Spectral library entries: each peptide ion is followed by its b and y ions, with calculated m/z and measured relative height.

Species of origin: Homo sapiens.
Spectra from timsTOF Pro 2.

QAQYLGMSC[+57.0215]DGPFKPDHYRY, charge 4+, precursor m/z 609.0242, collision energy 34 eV
328.162	678	b3
338.182	539	y2
425.696	530	y6 2+
489.743	999	y7 2+
491.225	434	b4
501.246	617	y3
638.305	408	y4
640.315	756	y10 2+
661.330	295	b6
697.828	443	y11 2+
753.331	434	y5
777.843	382	y12 2+
792.371	443	b7
821.359	851	y13 2+
850.384	938	y6
879.403	200	b8
886.880	521	y14 2+
971.932	96	y16 2+
978.479	504	y7
1117.493	721	y18 2+
1222.600	182	y9
1279.622	261	y10

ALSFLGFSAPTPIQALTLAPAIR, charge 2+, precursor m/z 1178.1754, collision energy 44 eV
456.293	533	y4
527.330	999	y5
532.313	611	b5
589.334	899	b6
640.414	511	y6
736.403	910	b7
741.462	677	y7
823.435	466	b8
854.546	266	y8
894.472	566	b9
991.525	233	b10
1263.778	222	y12
1302.709	477	b13
1364.826	278	y13
1461.879	533	y14
1532.916	444	y15
1614.889	111	b16

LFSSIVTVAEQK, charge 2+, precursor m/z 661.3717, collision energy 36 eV
261.160	827	b2
404.214	999	y3
435.224	896	b4
475.251	655	y4
574.320	815	y5
675.367	838	y6
774.436	735	y7
887.520	700	y8
974.552	609	y9
1061.584	562	y10
1208.652	344	y11

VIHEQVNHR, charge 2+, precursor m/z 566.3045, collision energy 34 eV
350.219	999	b3
525.289	101	y4
653.348	596	y5
706.388	656	b6
782.390	626	y6
919.449	757	y7

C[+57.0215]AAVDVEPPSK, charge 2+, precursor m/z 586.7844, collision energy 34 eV
331.198	80	y3
402.181	316	b4
428.250	999	y4
517.208	329	b5
616.276	320	b6
656.361	215	y6
771.388	245	y7
870.457	249	y8
941.494	240	y9
1012.531	198	y10

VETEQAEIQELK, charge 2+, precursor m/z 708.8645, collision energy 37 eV
229.118	999	b2
330.166	531	b3
389.239	312	y3
517.298	812	y4
630.382	656	y5
658.304	226	b6
759.425	562	y6
787.347	702	b7
830.462	180	y7
958.520	593	y8
1028.490	390	b9
1087.563	507	y9
1188.611	960	y10

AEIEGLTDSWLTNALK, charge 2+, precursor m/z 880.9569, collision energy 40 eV
260.197	500	y2
314.171	419	b3
331.234	624	y3
443.214	856	b4
445.277	847	y4
500.235	651	b5
546.325	473	y5
613.319	830	b6
659.409	446	y6
714.367	571	b7
829.394	696	b8
845.488	999	y7
916.426	562	b9
932.520	446	y8
1047.547	526	y9
1102.505	437	b10
1148.595	803	y10
1261.679	375	y11
1318.700	428	y12
1447.743	80	y13

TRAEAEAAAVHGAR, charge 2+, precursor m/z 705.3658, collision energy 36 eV
258.156	451	b2
440.236	597	y4
610.342	500	y6
658.315	560	b6
752.416	719	y8
871.427	999	b9
881.459	560	y9
970.495	609	b10
1081.538	646	y11
1152.576	353	y12
1164.576	426	b12
1235.613	268	b13

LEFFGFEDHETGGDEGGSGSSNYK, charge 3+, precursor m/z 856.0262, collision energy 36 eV
243.134	778	b2
390.202	328	b3
537.271	205	b4
579.239	631	y12 2+
594.292	459	b5
655.305	467	y6
741.361	270	b6
742.337	401	y7
791.324	385	y16 2+
791.328	999	b14 2+
799.358	622	y8
855.850	434	b15 2+
856.380	761	y9
870.403	549	b7
913.359	483	y18 2+
956.387	950	b18 2+
985.422	500	y10
1015.404	663	y20 2+
1088.938	753	y21 2+
1100.449	328	y11
1122.489	229	b9
1162.472	917	y22 2+
1214.492	319	y13
1315.540	434	y14

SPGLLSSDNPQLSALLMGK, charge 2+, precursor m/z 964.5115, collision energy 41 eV
242.114	765	b3
335.175	345	y3
355.198	999	b4
448.259	740	y4
468.282	765	b5
555.314	604	b6
561.343	579	y5
632.380	555	y6
642.346	284	b7
719.412	876	y7
757.373	284	b8
871.416	801	b9
1057.607	123	y10
1096.527	654	b11
1171.650	592	y11
1209.611	123	b12
1286.677	518	y12
1460.741	247	y14
1480.764	111	b15

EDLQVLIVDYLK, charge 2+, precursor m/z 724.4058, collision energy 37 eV
245.077	803	b2
260.197	143	y2
358.161	826	b3
423.260	155	y3
486.219	440	b4
538.287	291	y4
585.288	476	b5
637.356	999	y5
698.372	470	b6
750.440	214	y6
863.524	660	y7
962.592	404	y8
1090.651	125	y9
1203.735	375	y10
1318.762	214	y11